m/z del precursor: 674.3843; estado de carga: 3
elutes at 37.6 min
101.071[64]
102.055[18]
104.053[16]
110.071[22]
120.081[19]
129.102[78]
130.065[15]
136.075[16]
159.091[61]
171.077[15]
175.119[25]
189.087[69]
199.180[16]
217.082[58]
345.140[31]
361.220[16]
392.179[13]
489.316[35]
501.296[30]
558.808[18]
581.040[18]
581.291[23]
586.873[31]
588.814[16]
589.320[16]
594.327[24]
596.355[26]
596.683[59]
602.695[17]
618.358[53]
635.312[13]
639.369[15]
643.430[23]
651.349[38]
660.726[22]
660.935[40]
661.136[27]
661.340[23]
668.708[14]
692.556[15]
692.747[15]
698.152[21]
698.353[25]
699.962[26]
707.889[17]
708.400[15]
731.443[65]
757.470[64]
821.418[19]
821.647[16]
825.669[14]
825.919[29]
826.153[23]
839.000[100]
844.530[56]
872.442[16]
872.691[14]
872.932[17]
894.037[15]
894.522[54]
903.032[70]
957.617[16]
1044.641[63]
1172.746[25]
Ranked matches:
1. SEQYDLLKSILLEKSVR: very strong
PTMs: none
Elemental formula: C90H153N23O29
Precursor mass error: +5.2 ppm
Share of listed intensity explained: 52%
Bonds covered: 13 of 16
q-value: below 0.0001
Taxon: Akkermansia muciniphila
Peak identities:
m/z 839.000: y14 2+
m/z 903.032: y15 2+
m/z 189.087: a2
m/z 731.443: y6
m/z 757.470: y13 2+
m/z 101.071: imm(Q)
m/z 1044.641: y9
m/z 217.082: b2
m/z 844.530: y7
m/z 894.522: y15-NH3 2+
m/z 618.358: y5
m/z 489.316: y4
m/z 345.140: b3
m/z 586.873: y10 2+
m/z 699.962: y12 2+
m/z 1172.746: y10
m/z 175.119: y1
m/z 102.055: imm(E)
m/z 589.320: b10 2+
m/z 136.075: imm(Y)
m/z 361.220: y3
m/z 957.617: y8
m/z 894.037: y15-H2O 2+
m/z 668.708: precursor-NH3 3+

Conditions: The sample material stems from Akkermansia muciniphila ATCC BAA-835. Experimental condition: strain: MucT (ATCC BAA-835); material: cells; medium: basal medium; treatment: vehicle control; time: 12 h. The protease here was trypsin. Instrument: Orbitrap Exploris 480 (fragmentation by HCD).